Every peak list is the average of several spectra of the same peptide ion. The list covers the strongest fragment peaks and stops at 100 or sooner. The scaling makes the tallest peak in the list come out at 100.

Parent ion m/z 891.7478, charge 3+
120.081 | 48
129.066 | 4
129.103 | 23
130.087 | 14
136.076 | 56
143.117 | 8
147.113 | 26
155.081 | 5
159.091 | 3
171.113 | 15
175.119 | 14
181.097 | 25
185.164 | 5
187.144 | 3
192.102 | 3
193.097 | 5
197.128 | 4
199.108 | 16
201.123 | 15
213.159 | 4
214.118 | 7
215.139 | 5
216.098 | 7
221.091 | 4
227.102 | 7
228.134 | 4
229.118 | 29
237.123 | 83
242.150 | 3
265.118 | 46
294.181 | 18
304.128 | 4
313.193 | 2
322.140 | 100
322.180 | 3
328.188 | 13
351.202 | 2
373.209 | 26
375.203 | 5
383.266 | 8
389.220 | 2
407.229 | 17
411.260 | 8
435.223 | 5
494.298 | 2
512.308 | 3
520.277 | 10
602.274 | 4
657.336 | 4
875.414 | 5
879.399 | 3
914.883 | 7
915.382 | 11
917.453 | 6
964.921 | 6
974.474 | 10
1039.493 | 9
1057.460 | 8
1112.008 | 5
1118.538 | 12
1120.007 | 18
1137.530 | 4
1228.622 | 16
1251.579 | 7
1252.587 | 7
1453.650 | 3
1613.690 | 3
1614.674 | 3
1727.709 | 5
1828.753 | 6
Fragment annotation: y1 (147.113), y3 (373.209), y4 (520.277), y5 (657.336), y7 (917.453), y8 (974.474), y9 (1137.530), y10 (1251.579), y12 (1453.650), y14 (1727.709), y15 (1828.753), y15^2 (914.883), y19^2 (1120.007), b2 (265.118), b3 (322.140), b4 (435.223), y1-18 (129.103), y1-17 (130.087), b3-18 (304.128), a2 (237.123), a4 (407.229), GL-28 internal (143.117), GP internal (155.081), GL internal (171.113), PT-18 internal (181.097), IV-28 internal (185.164), TI-28 internal (187.144), YG-28 internal (193.097), TI-18 internal (197.128), PT internal (199.108), VT internal (201.123), IV internal (213.159), TI internal (215.139), TN internal (216.098), YG internal (221.091), PE internal (227.102), PTIV internal (411.260), PTIVT internal (512.308), imm(F) (120.081), imm(Y) (136.076), y15^2 M+1 (915.382), y10 M+1 (1252.587)
Peptide call: TYGLPTIVTNC(+57.02)SN(+0.98)NYGPYHFPEK [likely, 65%] or TYGLPTIVTNC(+57.02)SNN(+0.98)YGPYHFPEK [unlikely, 30%] or TYGLPTIVTN(+0.98)C(+57.02)SNNYGPYHFPEK [unlikely, 5%]
Localization is not certain.
Organism: Escherichia coli

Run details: Taxonomy: Escherichia coli. The technique used to fragment the peptides was HCD.